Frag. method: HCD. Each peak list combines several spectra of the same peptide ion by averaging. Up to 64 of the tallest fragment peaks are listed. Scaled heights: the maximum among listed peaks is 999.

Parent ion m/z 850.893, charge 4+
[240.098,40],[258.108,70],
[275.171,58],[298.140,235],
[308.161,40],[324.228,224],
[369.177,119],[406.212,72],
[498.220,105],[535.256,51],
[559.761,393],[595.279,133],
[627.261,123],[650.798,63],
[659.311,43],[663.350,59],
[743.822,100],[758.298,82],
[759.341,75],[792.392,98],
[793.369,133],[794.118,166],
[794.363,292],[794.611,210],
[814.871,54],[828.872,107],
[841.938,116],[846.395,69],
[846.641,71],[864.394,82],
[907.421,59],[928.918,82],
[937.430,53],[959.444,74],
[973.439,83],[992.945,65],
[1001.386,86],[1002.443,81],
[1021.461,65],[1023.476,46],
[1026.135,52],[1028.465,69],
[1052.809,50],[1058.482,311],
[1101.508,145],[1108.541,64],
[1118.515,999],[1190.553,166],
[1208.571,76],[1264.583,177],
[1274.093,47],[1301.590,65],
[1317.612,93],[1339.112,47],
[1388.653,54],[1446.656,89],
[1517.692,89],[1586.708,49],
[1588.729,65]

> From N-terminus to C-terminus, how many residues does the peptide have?
Peptide length = 32 residues.

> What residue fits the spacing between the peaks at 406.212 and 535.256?
That is a gap of 129.044, so it matches glutamate (E) (residue mass 129.043).

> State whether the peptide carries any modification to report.
Nope.

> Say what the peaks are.
m/z 275.17: y(3)
m/z 406.21: y(4)
m/z 535.26: y(5)
m/z 663.35: y(6)
m/z 792.39: y(7)
m/z 907.42: y(8)
m/z 1021.46: y(9)
m/z 1118.52: y(10)
m/z 559.76: y(10)^2+
m/z 595.28: y(11)^2+
m/z 1317.61: y(12)
m/z 659.31: y(12)^2+
m/z 1446.66: y(13)
m/z 1517.69: y(14)
m/z 1588.73: y(15)
m/z 973.44: y(18)^2+
m/z 1208.57: y(23)^2+
m/z 1274.09: y(24)^2+
m/z 959.44: y(27)^3+
m/z 1002.44: y(28)^3+
m/z 1026.14: y(29)^3+
m/z 1058.48: y(30)^3+
m/z 794.12: y(30)^4+
m/z 1190.55: b(23)^2+
m/z 650.80: y(12)-17^2+
m/z 308.16: b(3)-17
m/z 846.40: precursor-18^4+
m/z 846.64: precursor-17^4+
m/z 240.10: int(EQ-18)
m/z 258.11: int(EQ)
m/z 298.14: int(PAE)
m/z 369.18: int(PAEA)
m/z 498.22: int(PAEAE)
m/z 627.26: int(PAEAEE)
m/z 794.36: y(30)^4+ iso1
m/z 794.61: y(30)^4+ iso2

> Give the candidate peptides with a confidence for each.
#1 QVPAEAEEMGGEKVEEVAAEQAPNDEKEMGAK	almost certain, 99%